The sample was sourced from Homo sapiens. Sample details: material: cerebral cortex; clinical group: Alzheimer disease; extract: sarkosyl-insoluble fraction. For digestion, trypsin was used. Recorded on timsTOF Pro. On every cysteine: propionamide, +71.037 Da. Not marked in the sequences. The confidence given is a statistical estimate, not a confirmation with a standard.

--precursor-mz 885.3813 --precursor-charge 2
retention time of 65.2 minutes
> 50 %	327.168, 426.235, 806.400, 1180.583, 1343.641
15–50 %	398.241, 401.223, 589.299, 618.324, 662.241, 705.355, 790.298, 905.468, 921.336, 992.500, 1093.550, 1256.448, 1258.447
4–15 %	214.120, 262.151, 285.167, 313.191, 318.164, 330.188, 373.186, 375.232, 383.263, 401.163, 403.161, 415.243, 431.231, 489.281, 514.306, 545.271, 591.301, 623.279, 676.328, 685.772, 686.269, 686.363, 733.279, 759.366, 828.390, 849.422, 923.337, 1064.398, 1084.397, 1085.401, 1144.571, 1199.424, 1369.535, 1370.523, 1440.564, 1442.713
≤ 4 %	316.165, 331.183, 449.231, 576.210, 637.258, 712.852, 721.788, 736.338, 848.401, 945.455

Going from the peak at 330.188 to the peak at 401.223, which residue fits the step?
They sit 71.035 apart, and that matches alanine (A) (residue mass 71.037).

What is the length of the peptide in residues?
Number of residues: 16.

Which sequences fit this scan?
VVMALGDYMGASCHAC (confident, 99%)

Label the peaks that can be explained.
401.16 [y3], 662.24 [y5], 733.28 [y6], 790.30 [y7], 921.34 [y8], 1084.40 [y9], 1199.42 [y10], 1256.45 [y11], 1369.54 [y12], 1440.56 [y13], 330.19 [b3], 401.22 [b4], 514.31 [b5], 686.36 [b7], 849.42 [b8], 1085.40 [y9 isotope]

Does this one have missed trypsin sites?
No, none.